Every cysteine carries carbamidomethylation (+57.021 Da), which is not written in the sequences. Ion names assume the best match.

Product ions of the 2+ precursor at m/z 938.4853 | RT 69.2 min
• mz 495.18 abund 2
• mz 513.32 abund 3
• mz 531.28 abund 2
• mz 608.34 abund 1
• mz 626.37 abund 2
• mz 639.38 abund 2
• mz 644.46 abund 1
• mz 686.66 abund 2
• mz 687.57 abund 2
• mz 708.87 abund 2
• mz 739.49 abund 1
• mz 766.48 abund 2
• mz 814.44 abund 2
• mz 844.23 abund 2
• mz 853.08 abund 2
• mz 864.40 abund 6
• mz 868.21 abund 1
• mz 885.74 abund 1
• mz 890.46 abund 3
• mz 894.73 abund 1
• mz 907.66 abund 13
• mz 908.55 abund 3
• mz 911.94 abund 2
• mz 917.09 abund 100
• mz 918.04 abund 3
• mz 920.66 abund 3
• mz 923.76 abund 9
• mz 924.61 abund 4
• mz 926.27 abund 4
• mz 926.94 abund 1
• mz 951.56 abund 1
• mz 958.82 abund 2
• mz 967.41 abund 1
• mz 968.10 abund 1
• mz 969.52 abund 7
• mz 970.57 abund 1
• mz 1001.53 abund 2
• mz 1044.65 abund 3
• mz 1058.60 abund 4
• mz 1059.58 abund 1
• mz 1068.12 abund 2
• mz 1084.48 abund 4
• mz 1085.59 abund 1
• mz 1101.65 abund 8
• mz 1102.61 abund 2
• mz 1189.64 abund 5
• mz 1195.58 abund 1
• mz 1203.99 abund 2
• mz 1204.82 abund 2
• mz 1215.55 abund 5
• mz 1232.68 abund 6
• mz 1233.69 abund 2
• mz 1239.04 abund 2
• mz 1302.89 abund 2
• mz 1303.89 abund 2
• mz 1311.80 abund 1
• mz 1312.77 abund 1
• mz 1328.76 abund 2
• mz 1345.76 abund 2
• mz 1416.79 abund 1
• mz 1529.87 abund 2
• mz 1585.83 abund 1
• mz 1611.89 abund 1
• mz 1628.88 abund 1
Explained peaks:
907.66: y7
1044.65: y8
1101.65: y9
1232.68: y10
1345.76: y11
708.87: y12++
969.52: b10
890.46: y7-NH3
1215.55: y10-NH3
1328.76: y11-NH3
513.32: b6-H2O
908.55: y7 13C
970.57: b10 13C
1102.61: y9 13C
1233.69: y10 13C
Candidates:
1) STLSAAIMGHPK(carb)YEVTK	90%
Mods: carbamylation on K12
Chemical formula: C82H134N22O26S
Theoretical neutral mass: 1874.9560 Da
Error: +0.0 ppm
Share of listed intensity explained: 24%
Bond coverage: 6 of 16
Protein match: Vegetative protein 296 (sufC, P80866)
Position in protein: 45-61
Observed mass: 1874.956 Da
Order not shown by the fragments: S1-A5, P11-K17

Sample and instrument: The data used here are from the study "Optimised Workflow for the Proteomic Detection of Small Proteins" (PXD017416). Source organism: Bacillus subtilis subsp. subtilis str. 168. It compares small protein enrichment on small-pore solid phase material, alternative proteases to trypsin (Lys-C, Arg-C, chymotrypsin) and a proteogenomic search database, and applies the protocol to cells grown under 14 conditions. Proteolysis: trypsin. Fragmentation by CID. The fragment scans are low resolution (about ±0.5 m/z).